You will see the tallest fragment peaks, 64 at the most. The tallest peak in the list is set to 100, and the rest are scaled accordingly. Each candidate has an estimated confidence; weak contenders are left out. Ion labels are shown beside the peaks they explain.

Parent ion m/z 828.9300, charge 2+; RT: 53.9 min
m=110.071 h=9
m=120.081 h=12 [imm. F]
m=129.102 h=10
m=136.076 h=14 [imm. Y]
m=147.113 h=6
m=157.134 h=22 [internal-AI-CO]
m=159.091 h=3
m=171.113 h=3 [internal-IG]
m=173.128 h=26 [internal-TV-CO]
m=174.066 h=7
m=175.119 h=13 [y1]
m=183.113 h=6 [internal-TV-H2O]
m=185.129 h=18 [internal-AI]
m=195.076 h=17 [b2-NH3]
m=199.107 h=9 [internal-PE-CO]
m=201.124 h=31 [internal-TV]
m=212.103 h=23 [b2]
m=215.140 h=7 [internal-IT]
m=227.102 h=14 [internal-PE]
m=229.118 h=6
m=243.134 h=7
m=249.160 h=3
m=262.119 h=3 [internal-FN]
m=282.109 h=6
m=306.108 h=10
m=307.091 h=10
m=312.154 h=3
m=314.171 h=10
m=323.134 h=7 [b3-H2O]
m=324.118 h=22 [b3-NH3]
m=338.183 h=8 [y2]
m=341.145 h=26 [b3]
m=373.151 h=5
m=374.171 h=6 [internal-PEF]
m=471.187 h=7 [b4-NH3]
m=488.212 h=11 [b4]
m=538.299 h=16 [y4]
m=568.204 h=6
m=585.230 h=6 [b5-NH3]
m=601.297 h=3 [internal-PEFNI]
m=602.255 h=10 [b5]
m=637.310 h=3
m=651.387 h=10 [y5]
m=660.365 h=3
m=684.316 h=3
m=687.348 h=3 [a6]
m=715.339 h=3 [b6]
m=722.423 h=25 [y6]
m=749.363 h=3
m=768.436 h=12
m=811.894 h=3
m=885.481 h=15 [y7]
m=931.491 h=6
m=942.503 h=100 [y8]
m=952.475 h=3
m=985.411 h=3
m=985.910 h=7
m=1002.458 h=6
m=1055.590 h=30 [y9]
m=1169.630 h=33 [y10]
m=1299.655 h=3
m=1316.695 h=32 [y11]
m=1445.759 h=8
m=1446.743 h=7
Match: NPEFNIGYAITVYR (0.90)
Formula: C77H113N19O22 | Calculated monoisotopic mass: 1655.8308 Da | Backbone bonds with an ion: 11 of 13 | Protein's organism: Homo sapiens | Measured neutral mass: 1655.845 Da | Order taken from the database: N1-P2, T11-V12

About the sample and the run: The sample was obtained from Homo sapiens. These are HCD spectra.